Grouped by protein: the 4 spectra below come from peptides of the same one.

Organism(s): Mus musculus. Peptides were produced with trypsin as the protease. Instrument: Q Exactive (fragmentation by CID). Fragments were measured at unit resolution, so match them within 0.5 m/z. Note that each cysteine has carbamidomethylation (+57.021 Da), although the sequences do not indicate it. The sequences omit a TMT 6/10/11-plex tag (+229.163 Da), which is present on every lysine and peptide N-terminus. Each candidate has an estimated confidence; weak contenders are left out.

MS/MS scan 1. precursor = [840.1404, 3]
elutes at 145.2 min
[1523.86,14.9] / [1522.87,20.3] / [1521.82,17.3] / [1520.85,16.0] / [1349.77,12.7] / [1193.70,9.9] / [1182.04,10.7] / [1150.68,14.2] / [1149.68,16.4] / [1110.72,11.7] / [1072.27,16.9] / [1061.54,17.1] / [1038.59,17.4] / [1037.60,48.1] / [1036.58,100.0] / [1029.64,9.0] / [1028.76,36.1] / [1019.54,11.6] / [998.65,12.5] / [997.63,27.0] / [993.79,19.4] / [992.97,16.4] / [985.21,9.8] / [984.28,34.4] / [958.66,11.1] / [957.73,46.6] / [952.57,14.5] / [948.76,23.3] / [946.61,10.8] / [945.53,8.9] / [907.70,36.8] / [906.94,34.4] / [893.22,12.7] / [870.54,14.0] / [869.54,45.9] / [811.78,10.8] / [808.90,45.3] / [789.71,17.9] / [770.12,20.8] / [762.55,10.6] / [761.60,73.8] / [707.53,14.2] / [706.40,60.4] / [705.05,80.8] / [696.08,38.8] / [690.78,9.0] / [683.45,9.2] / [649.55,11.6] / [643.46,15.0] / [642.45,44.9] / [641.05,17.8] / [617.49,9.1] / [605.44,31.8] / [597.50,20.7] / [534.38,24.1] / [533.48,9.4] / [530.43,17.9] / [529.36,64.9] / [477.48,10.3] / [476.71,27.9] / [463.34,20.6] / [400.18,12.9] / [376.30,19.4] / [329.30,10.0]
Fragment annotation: {"y1+": 376.30, "y2+": 463.34, "b5++": 533.48, "y3+": 534.38, "b6++": 597.50, "y4+": 605.44, "b7++": 641.05, "b8-H2O++": 696.08, "b8++": 705.05, "y5+": 706.40, "y5+ M+1": 707.53, "b9++": 761.60, "y6+": 869.54, "y6+ M+1": 870.54, "b11++": 906.94, "b12-H2O++": 948.76, "b4+": 952.57, "b12++": 957.73, "b13-H2O++": 984.28, "b13++": 992.97, "y7+": 997.63, "y7+ M+1": 998.65, "b14-H2O++": 1019.54, "b14++": 1028.76, "b15++": 1072.27, "y8+": 1110.72, "b6+": 1193.70, "b9+": 1521.82, "b9+ M+1": 1522.87}
Rank 1: KSYDLQSQLQYTAASK
Confidence: high
Runners-up: -

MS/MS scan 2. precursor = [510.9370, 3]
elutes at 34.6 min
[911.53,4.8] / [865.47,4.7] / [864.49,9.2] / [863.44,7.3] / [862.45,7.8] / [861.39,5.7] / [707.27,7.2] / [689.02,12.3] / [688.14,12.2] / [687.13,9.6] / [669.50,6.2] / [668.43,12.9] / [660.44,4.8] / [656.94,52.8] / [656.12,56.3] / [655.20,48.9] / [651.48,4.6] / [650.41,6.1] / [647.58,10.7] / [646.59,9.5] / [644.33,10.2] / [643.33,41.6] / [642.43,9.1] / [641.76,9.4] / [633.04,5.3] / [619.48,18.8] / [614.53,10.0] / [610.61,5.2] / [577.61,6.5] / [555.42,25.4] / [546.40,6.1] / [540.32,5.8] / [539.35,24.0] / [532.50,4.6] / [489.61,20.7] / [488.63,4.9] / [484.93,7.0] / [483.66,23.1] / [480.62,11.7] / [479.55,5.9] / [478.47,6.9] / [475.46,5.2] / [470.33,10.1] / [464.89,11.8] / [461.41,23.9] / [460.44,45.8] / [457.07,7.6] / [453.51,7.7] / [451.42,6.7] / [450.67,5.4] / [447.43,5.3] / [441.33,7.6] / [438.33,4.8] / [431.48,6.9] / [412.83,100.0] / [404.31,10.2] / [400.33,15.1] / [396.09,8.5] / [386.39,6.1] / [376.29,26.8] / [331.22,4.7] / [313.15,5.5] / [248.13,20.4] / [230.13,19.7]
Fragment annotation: {"y1+": 376.29, "y4++": 412.83, "y5++": 470.33, "y2+": 539.35, "y2+ M+1": 540.32, "y3-H2O+": 650.41, "y3+": 668.43, "y3+ M+1": 669.50, "b4+": 707.27}
Rank 1: M[Oxidation]QSDREYK
Confidence: high
Runners-up: -

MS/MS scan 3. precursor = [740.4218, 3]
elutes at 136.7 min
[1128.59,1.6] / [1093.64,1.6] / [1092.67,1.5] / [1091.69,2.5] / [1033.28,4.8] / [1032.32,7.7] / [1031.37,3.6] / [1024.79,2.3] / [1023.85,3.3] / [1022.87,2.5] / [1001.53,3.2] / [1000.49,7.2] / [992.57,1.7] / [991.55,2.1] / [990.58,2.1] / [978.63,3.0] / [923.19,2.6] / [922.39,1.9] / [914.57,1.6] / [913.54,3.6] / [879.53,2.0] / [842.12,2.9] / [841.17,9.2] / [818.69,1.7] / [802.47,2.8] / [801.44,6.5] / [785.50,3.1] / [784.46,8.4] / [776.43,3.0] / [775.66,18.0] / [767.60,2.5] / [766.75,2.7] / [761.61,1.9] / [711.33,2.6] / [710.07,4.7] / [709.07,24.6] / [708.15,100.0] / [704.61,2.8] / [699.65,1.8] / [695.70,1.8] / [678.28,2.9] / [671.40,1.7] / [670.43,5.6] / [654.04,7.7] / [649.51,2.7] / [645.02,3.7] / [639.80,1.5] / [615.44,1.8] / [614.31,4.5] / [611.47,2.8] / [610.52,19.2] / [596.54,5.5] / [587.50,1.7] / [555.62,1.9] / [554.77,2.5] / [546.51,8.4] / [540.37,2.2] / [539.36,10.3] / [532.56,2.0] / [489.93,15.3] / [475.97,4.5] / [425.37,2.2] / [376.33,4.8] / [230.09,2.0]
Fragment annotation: {"y1+": 376.33, "b3++": 425.37, "b4++": 489.93, "y2+": 539.36, "y2+ M+1": 540.37, "b5++": 546.51, "b1+": 587.50, "b6++": 610.52, "b7++": 654.04, "y3+": 670.43, "y3+ M+1": 671.40, "b9++": 775.66, "y4+": 784.46, "y4+ M+1": 785.50, "b10++": 841.17, "y5+": 913.54, "y5+ M+1": 914.57, "b4+": 978.63, "y6+": 1000.49, "y6+ M+1": 1001.53, "b5+": 1091.69, "b5+ M+1": 1092.67, "y7+": 1128.59}
Rank 1: KVYELQSENMYK
Confidence: fairly high
Runners-up: -

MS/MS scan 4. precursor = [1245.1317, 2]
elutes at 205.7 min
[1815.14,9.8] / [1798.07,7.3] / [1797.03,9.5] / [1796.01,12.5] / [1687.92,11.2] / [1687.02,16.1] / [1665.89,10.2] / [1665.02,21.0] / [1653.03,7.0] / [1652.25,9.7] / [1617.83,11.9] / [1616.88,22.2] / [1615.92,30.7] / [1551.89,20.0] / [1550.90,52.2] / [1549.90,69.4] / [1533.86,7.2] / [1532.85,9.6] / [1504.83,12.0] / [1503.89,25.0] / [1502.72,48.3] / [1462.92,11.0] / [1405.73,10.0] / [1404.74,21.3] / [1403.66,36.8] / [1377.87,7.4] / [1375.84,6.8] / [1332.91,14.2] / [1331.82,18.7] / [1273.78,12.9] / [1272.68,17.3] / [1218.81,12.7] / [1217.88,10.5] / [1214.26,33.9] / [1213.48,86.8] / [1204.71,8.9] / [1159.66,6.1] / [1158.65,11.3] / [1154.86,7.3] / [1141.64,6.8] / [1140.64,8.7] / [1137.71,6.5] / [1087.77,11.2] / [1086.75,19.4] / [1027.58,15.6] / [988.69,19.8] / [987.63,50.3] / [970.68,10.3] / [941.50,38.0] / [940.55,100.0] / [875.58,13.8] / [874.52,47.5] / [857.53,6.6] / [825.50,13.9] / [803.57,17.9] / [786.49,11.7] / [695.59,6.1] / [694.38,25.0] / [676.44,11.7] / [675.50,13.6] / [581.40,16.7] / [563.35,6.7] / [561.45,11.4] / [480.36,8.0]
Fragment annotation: {"b2+": 480.36, "y3+": 561.45, "b3-H2O+": 563.35, "b3+": 581.40, "y4+": 675.50, "b4+": 694.38, "y5-NH3+": 786.49, "y5+": 803.57, "b5+": 825.50, "y6-NH3+": 857.53, "y6+": 874.52, "y6+ M+1": 875.58, "b6+": 940.55, "b6+ M+1": 941.50, "y7-NH3+": 970.68, "y7+": 987.63, "y7+ M+1": 988.69, "b7+": 1027.58, "y8+": 1086.75, "y8+ M+1": 1087.77, "b8-H2O+": 1140.64, "b8-H2O+ M+1": 1141.64, "b8+": 1158.65, "b8+ M+1": 1159.66, "y9+": 1217.88, "b9+": 1272.68, "b9+ M+1": 1273.78, "y10+": 1331.82, "y10+ M+1": 1332.91, "a10+": 1375.84, "b10+": 1403.66, "b10+ M+1": 1404.74, "y11+": 1462.92, "b11+": 1502.72, "b11+ M+1": 1503.89, "y12-NH3+": 1532.85, "y12-NH3+ M+1": 1533.86, "y12+": 1549.90, "y12+ M+1": 1550.90, "b12+": 1615.92, "b12+ M+1": 1616.88, "y13+": 1665.02, "y13+ M+1": 1665.89, "b13+": 1687.02, "b13+ M+1": 1687.92, "y14+": 1796.01, "y14+ M+1": 1797.03}
Rank 1: YSTLMDSMNMVLAQNNAK
Confidence: high
Runners-up: -

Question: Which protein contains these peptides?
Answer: Nebulin (Neb, A0A571BF58).